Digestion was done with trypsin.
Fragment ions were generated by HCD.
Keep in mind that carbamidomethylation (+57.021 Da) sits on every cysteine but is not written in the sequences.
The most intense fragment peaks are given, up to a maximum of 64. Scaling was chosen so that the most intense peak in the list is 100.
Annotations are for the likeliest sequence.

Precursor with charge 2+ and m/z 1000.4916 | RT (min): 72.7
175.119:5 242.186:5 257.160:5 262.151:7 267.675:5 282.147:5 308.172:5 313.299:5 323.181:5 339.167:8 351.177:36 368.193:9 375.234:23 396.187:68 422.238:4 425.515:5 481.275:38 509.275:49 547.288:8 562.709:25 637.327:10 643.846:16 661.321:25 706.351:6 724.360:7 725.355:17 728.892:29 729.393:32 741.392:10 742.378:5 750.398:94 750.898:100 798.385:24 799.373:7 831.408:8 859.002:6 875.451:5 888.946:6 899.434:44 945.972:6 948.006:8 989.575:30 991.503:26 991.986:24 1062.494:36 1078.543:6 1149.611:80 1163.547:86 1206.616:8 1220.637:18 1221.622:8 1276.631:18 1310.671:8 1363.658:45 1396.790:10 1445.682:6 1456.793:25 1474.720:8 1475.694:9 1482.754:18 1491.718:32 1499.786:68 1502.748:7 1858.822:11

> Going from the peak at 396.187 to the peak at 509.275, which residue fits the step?
A difference of 113.088 is observed; it matches leucine or isoleucine (L/I), residue mass 113.084.

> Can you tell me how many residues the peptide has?
The peptide is 19 residues long.

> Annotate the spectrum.
175.119 y1; 262.151 y2; 282.147 b3; 339.167 b4; 368.193 a5; 375.234 y3; 396.187 b5; 481.275 a6; 509.275 b6; 547.288 y5; 637.327 b7; 661.321 y6; 706.351 b8-H2O; 724.360 b8; 798.385 y7; 831.408 y15^2+; 899.434 y8; 991.503 p-H2O^2+; 991.986 p-NH3^2+; 1062.494 y9; 1163.547 y10; 1276.631 y11; 1363.658 y12; 1491.718 y13

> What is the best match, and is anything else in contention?
1) [-17.0265]-QIGGGIQSITYTHNGDISR (very high)

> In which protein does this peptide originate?
DNA-directed RNA polymerase, mitochondrial (POLRMT, O00411), residues 1090 to 1108.

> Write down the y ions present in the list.
y1, y2, y3, y5, y6, y7, y8, y9, y10, y11, y12, y13 and y15.

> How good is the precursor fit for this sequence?
The m/z should be 1000.4952 in theory, so the error is -3.6 ppm.